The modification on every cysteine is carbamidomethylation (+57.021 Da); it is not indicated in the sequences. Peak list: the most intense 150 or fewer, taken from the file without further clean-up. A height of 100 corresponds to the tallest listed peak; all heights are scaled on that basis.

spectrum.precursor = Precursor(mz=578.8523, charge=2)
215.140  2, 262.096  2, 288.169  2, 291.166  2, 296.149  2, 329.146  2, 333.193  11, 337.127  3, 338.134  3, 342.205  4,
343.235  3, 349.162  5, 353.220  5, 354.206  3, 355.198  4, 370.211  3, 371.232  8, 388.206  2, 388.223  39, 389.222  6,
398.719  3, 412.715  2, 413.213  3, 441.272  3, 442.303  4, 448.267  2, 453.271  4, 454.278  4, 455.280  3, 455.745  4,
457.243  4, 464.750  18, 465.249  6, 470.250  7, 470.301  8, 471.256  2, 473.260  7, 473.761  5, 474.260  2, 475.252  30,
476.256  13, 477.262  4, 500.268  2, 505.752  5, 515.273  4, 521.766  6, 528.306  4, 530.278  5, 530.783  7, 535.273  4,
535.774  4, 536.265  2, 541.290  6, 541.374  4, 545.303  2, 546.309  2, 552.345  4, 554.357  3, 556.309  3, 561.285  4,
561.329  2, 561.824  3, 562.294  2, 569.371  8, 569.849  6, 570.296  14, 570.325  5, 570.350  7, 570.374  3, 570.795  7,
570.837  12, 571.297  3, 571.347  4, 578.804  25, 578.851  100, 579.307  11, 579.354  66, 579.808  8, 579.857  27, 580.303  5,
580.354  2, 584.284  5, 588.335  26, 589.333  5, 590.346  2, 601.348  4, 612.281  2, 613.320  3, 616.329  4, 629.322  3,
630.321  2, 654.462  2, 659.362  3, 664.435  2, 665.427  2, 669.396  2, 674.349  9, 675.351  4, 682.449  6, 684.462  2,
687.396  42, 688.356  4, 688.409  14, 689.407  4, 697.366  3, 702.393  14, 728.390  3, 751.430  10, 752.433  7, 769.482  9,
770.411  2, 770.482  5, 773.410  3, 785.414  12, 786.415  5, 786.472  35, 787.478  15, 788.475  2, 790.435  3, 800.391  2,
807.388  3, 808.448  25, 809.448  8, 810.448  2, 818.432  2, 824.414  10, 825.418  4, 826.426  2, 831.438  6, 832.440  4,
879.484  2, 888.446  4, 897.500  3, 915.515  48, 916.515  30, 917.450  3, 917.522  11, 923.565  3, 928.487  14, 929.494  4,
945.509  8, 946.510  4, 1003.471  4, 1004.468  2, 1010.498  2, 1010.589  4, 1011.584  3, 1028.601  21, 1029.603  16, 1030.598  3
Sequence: KLEVVISPGSK
Probability correct: 99%
Competing matches: nothing close
Mods: none
Formula: C52H93N13O16
Theoretical neutral mass: 1155.6863 Da
Explained intensity: 56%
Backbone bonds with an ion: 10 of 10
Neutral mass: 1155.690 Da
Residues the ladder does not order: none
Ion assignments: 291.166 y3, 329.146 internal SPGS, 342.205 internal LEV, 343.235 a3, 353.220 b3-H2O, 354.206 b3-NH3, 355.198 internal ISPG, 370.211 y4-H2O, 371.232 b3, 388.223 y4, 389.222 y4 isotope, 441.272 internal LEVV, 442.303 a4, 453.271 b4-NH3, 457.243 y5-H2O, 470.301 b4, 475.252 y5, 476.256 y5 isotope, 477.262 y5 2nd isotope, 541.374 a5, 552.345 b5-NH3, 569.371 b5, 569.849 precursor-H2O²⁺, 570.325 y6-H2O, 570.350 precursor-H2O²⁺ isotope, 578.851 precursor²⁺, 579.354 precursor²⁺ isotope, 579.857 precursor²⁺ 2nd isotope, 580.354 precursor²⁺ 3rd isotope, 588.335 y6, 664.435 b6-H2O, 665.427 b6-NH3, 669.396 y7-H2O, 682.449 b6, 687.396 y7, 769.482 b7, 770.482 b7 isotope, 786.472 y8, 787.478 y8 isotope, 788.475 y8 2nd isotope, 897.500 y9-H2O, 915.515 y9, 916.515 y9 isotope, 917.522 y9 2nd isotope, 923.565 b9, 1010.589 b10, 1011.584 b10 isotope, 1028.601 y10, 1029.603 y10 isotope, 1030.598 y10 2nd isotope

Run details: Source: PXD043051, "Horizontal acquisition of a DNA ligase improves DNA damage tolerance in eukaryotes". Taxonomy: Adineta vaga. Conditions of this sample: material: whole animal soluble protein extract. The digest was prepared with trypsin. Data acquired on timsTOF Pro.